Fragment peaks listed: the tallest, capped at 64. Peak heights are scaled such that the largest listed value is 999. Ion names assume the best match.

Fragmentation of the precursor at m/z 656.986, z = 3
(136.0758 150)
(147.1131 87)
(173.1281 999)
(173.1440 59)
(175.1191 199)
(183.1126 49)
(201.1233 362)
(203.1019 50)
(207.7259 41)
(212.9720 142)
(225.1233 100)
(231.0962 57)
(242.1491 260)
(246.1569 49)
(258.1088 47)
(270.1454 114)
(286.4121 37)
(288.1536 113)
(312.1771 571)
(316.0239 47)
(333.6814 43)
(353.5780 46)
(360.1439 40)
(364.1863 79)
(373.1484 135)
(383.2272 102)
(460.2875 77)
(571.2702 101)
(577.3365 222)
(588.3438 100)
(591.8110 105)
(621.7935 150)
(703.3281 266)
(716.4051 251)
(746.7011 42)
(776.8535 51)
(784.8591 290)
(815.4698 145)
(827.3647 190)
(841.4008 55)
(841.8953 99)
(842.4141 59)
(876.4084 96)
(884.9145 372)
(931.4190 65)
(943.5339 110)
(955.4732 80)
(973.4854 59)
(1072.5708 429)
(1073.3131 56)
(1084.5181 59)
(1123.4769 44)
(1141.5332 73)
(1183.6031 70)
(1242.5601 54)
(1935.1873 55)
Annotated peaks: {"y1": 175.12, "y2": 312.18, "y7": 827.36, "y8": 955.47, "y9": 1084.52, "y10": 1141.53, "y10(2+)": 571.27, "y11(2+)": 621.79, "y12(2+)": 703.33, "y13(2+)": 784.86, "y14(2+)": 841.40, "y15(2+)": 884.91, "b2": 201.12, "b3": 288.15, "y15-NH3(2+)": 876.41, "b2-H2O": 183.11, "b3-H2O": 270.15, "b4-H2O": 383.23, "a2": 173.13, "int(SLY)": 364.19, "Y immonium": 136.08, "y14(2+) M+1": 841.90}
Putative peptide: SISLYYTGEKGQSQDHR (confident)
Modified residues: none | Chemical formula: C84H129N25O30 | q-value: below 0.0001 | Organism: Bos taurus | Neutral mass: 1967.936 Da | Order not shown by the fragments: S1-I2, G11-D15

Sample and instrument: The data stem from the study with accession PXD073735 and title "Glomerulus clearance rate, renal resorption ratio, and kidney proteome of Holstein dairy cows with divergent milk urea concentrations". The origin of the sample is Bos taurus. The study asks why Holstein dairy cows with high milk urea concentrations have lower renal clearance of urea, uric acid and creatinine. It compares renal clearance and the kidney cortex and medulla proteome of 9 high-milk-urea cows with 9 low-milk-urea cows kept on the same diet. Sample details: strain: German Holstein; material: kidney cortex and medulla; medium: total mixed ration, 15% crude protein. Digestion protease: trypsin. Instrument | Q Exactive HF.